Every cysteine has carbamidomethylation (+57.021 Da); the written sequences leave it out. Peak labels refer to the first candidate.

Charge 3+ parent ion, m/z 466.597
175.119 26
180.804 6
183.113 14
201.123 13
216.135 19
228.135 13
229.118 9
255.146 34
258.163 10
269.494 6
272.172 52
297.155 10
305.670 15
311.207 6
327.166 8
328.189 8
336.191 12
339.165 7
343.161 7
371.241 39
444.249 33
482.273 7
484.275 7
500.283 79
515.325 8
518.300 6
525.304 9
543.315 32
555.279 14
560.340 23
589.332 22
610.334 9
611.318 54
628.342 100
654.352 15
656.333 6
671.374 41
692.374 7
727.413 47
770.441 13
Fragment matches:
mz,ion
628.342,y5
500.283,y4
611.318,y5-NH3
272.172,y2
727.413,y6
671.374,b6
371.241,y3
255.146,y2-NH3
444.249,b4
543.315,b5
175.119,y1
216.135,b2
305.670,y5-H2O^2+
654.352,b6-NH3
770.441,b7
201.123,int ID-CO
228.135,int VQ
336.191,b6^2+
610.334,y5-H2O
525.304,b5-H2O
229.118,int ID
328.189,int IDV
343.161,int DVQ
482.273,y4-H2O
311.207,b3-H2O
Shortlist: {"SKIDVQVQEVPR": 0.99}
Modifications: none | Molecular formula: C60H104N18O20 | Share of listed intensity explained: 82% | Cleavages seen: 9 of 11 | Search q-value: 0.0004 | From protein: Apolipoprotein B-100 (BV898_00099, A0A1W0XEP6) | Location: 2095-2106 | Taxon: Hypsibius exemplaris | Measured neutral mass: 1396.769 Da | Stretches of unproven order: S1-K2, I3-D4

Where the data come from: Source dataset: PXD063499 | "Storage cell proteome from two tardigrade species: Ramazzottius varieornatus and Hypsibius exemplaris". The study covers Ramazzottius varieornatus and Hypsibius exemplaris. Two tardigrade species with different desiccation tolerance were compared by proteomics of their isolated storage cells, aiming to identify protein differences that could explain the tolerance disparity. Storage cells were isolated from starved adult animals of each species. Sample conditions: material: storage cells; treatment: starved 48 h. The protease used was trypsin. Instrument: Orbitrap Exploris 480 (fragmentation by HCD).